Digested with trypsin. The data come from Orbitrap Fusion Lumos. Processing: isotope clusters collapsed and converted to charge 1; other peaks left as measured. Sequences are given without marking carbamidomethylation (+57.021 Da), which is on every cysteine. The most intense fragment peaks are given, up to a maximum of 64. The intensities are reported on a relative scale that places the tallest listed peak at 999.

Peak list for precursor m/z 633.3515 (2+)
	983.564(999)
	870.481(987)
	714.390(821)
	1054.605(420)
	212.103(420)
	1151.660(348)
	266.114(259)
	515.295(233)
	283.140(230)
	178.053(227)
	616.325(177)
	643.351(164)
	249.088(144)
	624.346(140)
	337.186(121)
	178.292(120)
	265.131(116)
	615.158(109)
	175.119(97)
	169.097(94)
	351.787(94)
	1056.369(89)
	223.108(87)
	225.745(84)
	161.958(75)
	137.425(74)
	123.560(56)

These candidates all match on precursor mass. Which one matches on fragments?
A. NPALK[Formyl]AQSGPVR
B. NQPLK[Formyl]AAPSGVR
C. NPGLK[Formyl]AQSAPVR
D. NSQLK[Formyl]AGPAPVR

Option A. Compare the matched b and y ions: 10 for A, 3 for B, 4 for C and 2 for D.

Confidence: 0.90
Fragment assignments:
175.119 y1
515.295 y5
643.351 y6
714.390 y7
870.481 y8
983.564 y9
1054.605 y10
1151.660 y11
212.103 b2
283.140 b3
265.131 b3-H2O
266.114 b3-NH3
624.346 prec-H2O++
169.097 int PA